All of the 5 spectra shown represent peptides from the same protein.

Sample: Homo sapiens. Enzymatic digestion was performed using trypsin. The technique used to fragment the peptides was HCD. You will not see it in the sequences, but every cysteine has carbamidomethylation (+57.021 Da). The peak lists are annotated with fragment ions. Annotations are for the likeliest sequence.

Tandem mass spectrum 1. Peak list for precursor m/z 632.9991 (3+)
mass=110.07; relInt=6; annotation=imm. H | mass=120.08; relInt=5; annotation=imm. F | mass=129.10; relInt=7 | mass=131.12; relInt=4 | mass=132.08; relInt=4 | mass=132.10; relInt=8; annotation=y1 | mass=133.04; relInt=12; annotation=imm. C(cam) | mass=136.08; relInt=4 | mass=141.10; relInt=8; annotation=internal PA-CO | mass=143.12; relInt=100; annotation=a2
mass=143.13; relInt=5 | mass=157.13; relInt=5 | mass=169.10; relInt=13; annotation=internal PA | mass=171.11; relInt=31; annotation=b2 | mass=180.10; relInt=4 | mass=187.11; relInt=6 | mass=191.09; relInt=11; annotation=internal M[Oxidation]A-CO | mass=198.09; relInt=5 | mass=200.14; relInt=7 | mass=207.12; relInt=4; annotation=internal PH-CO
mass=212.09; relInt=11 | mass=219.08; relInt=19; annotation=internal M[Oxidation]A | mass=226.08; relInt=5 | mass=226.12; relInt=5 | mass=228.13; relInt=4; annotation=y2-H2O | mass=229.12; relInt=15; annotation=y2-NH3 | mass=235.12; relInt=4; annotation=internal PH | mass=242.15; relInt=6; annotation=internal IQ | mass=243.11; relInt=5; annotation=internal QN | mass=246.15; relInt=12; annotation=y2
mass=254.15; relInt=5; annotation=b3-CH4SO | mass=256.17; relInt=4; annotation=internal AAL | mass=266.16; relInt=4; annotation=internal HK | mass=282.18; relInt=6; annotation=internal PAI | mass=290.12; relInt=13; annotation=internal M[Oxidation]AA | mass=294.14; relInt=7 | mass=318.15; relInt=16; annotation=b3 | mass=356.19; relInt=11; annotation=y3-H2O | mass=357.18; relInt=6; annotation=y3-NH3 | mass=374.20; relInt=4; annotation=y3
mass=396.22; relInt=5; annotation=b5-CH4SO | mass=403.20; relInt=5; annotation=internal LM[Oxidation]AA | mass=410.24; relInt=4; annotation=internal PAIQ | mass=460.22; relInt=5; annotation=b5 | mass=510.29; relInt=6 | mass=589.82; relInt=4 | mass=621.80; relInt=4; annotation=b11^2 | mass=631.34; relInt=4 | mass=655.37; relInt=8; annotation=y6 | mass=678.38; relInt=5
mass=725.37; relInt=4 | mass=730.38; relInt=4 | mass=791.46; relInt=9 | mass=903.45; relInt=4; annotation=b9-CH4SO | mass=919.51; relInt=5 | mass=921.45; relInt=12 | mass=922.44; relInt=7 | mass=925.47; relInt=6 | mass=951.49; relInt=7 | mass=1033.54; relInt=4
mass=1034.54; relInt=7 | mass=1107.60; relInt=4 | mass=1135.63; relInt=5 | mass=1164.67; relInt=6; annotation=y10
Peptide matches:
#1 GLM[Oxidation]AALCPHKFPAIQNL (0.99)

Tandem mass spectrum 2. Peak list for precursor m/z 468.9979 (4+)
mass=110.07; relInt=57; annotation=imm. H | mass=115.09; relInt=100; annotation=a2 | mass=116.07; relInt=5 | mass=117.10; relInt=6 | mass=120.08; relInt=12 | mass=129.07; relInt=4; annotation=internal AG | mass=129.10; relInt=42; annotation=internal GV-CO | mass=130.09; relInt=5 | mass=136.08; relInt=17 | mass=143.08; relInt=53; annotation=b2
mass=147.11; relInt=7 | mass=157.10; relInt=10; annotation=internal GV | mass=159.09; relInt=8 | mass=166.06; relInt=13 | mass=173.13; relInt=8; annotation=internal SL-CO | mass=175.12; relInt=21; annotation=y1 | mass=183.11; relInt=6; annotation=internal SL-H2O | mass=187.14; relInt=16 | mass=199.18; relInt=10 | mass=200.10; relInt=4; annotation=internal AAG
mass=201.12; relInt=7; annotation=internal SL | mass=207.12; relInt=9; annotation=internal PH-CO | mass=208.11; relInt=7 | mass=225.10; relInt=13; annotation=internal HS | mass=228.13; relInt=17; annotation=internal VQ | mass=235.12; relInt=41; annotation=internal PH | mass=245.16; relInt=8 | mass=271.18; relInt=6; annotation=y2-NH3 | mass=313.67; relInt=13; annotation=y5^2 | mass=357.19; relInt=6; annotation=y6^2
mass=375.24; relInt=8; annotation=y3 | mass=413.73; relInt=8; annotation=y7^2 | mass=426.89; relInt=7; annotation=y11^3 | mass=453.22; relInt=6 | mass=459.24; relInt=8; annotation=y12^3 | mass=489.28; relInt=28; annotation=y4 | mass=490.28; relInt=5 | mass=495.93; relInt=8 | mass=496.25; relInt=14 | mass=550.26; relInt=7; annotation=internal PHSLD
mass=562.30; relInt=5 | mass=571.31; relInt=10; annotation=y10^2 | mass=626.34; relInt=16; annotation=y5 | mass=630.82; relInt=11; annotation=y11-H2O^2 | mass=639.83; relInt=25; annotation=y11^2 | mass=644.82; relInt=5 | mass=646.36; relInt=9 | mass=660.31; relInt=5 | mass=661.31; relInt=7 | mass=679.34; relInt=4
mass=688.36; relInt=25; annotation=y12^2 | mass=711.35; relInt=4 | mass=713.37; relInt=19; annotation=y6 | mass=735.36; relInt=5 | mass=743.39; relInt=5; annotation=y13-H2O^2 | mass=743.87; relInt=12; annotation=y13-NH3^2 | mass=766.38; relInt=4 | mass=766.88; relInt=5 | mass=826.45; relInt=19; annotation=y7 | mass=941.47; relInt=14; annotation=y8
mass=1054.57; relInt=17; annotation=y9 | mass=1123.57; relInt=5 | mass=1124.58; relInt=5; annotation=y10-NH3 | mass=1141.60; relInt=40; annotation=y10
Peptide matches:
#1 AAAGVQPHSLDLSHNSLR (0.99)

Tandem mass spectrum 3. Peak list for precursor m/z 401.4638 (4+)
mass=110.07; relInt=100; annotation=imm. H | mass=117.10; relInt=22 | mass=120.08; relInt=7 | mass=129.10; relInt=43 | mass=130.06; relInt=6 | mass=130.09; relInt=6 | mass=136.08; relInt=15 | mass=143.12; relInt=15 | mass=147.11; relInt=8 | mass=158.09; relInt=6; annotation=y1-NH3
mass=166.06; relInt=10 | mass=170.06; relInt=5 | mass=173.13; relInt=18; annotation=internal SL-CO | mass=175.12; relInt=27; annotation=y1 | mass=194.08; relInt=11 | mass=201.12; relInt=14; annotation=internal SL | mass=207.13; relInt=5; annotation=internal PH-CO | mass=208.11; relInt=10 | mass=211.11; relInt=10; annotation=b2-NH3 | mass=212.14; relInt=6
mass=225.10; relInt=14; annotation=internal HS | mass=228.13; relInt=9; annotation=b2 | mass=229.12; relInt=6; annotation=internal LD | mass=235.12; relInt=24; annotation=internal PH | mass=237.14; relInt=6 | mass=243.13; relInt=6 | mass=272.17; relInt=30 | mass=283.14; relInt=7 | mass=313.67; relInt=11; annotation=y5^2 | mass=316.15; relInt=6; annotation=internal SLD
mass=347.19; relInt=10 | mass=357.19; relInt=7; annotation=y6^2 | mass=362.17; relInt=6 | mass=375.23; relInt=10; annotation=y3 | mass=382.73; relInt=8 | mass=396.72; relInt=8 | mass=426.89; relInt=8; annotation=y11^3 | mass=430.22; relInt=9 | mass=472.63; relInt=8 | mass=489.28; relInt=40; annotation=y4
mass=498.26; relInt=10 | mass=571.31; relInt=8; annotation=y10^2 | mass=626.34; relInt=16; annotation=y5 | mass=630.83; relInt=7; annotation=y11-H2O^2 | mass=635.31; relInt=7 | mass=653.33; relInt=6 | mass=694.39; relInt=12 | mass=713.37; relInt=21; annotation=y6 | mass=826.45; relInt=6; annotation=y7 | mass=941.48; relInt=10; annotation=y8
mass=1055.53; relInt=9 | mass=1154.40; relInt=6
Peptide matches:
#1 VQPHSLDLSHNSLR (0.99)

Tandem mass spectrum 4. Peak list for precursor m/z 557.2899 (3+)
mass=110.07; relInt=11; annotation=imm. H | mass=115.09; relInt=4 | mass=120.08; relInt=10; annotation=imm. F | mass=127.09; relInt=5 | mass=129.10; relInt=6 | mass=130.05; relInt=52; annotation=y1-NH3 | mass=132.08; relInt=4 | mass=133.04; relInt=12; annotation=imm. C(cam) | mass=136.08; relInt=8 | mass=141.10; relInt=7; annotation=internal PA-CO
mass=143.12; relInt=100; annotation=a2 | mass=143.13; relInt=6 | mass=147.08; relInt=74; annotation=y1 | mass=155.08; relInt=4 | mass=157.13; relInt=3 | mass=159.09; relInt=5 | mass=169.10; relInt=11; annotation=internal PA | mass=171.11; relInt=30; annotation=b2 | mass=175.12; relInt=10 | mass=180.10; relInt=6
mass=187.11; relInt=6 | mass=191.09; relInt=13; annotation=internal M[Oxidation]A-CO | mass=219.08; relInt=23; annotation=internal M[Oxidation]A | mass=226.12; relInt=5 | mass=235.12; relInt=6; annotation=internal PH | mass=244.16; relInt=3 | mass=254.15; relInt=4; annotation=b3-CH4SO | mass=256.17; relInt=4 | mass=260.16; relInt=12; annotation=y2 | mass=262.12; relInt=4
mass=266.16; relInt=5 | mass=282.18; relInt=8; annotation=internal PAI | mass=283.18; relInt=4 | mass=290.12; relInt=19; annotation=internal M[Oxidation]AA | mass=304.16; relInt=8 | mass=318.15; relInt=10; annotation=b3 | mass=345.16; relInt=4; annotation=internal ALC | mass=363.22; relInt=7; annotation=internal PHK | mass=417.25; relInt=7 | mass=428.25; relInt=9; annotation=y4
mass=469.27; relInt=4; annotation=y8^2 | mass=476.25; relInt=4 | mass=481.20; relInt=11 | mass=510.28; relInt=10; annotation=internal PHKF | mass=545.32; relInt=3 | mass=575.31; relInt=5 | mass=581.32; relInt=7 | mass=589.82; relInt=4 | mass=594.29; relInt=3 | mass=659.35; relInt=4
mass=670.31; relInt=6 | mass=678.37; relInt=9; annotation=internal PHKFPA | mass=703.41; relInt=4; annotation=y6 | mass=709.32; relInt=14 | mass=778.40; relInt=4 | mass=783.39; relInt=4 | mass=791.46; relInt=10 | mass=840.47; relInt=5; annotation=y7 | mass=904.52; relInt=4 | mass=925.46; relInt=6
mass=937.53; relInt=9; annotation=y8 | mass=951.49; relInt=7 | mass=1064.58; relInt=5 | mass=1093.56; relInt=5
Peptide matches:
#1 GLM[Oxidation]AALCPHKFPAIQ (0.99)

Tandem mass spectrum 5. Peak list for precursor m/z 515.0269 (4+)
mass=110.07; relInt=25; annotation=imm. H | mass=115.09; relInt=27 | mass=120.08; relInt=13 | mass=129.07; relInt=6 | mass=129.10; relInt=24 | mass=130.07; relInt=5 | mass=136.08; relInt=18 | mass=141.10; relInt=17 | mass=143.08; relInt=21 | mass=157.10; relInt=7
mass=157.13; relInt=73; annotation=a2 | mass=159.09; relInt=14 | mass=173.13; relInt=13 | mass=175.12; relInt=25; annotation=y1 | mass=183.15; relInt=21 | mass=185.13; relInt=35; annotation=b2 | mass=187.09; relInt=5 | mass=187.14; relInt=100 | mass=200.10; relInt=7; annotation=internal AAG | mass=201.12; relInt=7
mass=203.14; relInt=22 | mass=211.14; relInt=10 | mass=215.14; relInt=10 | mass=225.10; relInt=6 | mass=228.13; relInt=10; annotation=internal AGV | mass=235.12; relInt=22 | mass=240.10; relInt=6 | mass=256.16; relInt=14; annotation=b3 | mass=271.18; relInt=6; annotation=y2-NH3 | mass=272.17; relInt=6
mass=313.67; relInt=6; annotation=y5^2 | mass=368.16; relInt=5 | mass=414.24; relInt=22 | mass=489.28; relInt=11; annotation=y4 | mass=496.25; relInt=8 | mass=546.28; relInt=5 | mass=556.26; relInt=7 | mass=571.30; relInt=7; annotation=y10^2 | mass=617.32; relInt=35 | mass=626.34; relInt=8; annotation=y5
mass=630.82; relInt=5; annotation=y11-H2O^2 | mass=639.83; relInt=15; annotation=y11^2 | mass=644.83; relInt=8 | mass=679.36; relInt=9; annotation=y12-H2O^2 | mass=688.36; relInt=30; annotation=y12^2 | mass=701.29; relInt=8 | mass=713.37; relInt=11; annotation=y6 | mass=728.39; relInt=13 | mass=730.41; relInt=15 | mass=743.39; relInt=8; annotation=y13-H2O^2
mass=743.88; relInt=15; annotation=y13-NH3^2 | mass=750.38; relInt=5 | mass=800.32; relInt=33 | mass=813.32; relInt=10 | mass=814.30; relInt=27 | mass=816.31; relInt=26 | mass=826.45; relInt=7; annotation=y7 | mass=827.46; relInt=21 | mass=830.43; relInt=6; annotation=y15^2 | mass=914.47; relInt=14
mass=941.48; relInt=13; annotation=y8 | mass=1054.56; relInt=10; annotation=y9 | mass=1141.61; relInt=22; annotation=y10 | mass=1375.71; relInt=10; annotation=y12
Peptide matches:
#1 ALAAAGVQPHSLDLSHNSLR (0.99)

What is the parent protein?
Monocyte differentiation antigen CD14 (CD14, P08571).

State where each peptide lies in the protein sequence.
GLMAALCPHKFPAIQ (211-225), GLMAALCPHKFPAIQNL (211-227), ALAAAGVQPHSLDLSHNSLR (243-262), AAAGVQPHSLDLSHNSLR (245-262), VQPHSLDLSHNSLR (249-262).

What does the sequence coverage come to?
They cover 37 of 375 residues (10%).